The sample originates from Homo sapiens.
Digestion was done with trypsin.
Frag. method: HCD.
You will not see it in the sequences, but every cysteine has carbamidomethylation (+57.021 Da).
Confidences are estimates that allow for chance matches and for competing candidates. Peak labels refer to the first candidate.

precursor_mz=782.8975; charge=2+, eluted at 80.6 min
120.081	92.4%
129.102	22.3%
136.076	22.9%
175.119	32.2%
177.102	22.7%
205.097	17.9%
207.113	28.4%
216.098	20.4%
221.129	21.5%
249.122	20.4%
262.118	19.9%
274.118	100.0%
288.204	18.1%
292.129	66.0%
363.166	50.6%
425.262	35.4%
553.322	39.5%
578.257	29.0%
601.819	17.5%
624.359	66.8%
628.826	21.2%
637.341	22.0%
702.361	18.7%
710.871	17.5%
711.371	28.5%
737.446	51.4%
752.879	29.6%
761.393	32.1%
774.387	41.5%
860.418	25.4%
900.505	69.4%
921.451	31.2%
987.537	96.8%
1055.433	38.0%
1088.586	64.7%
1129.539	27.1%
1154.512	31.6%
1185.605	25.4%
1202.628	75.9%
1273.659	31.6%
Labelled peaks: y1 +R at 175.119, y2 +L at 288.204, y3 +H at 425.262, y4 +Q at 553.322, y5 +A at 624.359, y6 +L at 737.446, y7 +Y at 900.505, y8 +S at 987.537, y9 +T at 1088.586, y10 +N at 1202.628, y10++ at 601.819, y11 +A at 1273.659, y11++ at 637.341, y12++ +F at 710.871, b2 +[Carbamyl]-TF at 292.129, b3 +A at 363.166, b5 +NT at 578.257, y10-NH3 at 1185.605, y11-NH3++ at 628.826, y12-NH3++ at 702.361, b2-H2O at 274.118, prec-NH3++ at 774.387, internal-NT at 216.098, imm F at 120.081, imm Y at 136.076, y12++ iso1 at 711.371
Ranking: {"[Carbamyl]-TFANTSYLAQHLR": "99%"}
Formula: C69H105N21O21
Theoretical neutral mass: 1563.7794 Da
Bond coverage: 12 of 12
Precursor neutral mass: 1563.780 Da
Order not fixed by the main ion series: none